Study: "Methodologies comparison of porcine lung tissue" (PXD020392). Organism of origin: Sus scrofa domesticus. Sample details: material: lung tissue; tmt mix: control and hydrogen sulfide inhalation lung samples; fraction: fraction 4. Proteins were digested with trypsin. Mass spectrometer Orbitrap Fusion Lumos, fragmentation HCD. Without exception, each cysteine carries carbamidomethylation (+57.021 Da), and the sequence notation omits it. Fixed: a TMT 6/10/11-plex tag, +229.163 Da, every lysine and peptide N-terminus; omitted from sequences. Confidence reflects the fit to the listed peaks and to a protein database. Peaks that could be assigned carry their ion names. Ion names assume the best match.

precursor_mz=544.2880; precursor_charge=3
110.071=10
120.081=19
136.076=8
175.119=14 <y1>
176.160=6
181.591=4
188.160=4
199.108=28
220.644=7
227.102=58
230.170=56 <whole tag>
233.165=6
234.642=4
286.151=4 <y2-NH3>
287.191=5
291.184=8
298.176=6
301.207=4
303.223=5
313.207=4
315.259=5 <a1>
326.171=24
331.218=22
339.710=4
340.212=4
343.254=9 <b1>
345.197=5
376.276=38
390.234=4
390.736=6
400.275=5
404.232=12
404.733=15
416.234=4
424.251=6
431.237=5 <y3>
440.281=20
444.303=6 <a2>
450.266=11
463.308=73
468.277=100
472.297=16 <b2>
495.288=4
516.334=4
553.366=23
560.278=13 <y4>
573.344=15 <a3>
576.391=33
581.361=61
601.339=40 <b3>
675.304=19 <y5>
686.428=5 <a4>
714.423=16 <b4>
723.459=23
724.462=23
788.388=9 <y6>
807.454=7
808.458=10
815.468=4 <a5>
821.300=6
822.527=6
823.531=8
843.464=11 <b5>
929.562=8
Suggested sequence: LEELELDEQQR - 99%
Modified residues: only the fixed ones
Chemical formula: C66[13C]4H116N17[15N]O26
Precursor error: +0.6 ppm
Intensity explained: 25%
Cleavages seen: 9 of 10
Another precursor seems to contribute: THIPEVFLSK, 3+, precursor 543.66. Ions: 376.276: y1, 463.308: y2, 468.277: b2, 576.391: y3, 581.361: b3, 723.459: y4, 807.454: b5, 822.527: y5